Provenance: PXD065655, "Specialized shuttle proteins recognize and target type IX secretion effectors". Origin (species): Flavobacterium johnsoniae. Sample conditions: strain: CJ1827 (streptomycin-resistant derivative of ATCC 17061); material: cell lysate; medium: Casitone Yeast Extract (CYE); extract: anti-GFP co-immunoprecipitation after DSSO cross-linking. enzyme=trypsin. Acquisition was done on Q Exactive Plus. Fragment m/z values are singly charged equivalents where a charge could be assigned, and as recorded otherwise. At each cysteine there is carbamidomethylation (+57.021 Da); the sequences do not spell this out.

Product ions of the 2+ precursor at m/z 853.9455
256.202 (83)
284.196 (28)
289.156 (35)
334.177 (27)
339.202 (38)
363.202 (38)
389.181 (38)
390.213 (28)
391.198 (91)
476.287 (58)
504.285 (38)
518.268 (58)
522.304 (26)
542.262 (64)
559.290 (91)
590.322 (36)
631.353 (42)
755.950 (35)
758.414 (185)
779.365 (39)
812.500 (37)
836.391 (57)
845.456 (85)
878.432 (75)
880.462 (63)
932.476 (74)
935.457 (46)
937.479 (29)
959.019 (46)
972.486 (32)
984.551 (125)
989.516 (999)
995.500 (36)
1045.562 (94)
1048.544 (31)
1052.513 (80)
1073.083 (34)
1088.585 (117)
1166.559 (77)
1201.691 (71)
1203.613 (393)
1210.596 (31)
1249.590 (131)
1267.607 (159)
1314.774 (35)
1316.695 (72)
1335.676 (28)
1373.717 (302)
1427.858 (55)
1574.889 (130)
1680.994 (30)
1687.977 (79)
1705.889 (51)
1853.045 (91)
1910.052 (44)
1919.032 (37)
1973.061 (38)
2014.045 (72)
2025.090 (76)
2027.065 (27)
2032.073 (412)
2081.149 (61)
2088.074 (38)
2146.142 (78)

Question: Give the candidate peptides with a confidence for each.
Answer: GYIGLS(fo)VPNFIQTNR
P(correct): 0.90

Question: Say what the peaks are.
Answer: y8 at 989.516, y10 at 1203.613, y12 at 1373.717, y9 at 1088.585, b4 at 391.198, y11 at 1316.695, a5 at 476.287, y4 at 518.268, y5 at 631.353, a4 at 363.202, b5 at 504.285, y8-NH3 at 972.486, int IGL at 284.196, y3 at 390.213, b3 at 334.177

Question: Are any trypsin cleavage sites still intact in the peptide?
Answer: Missed sites: 0.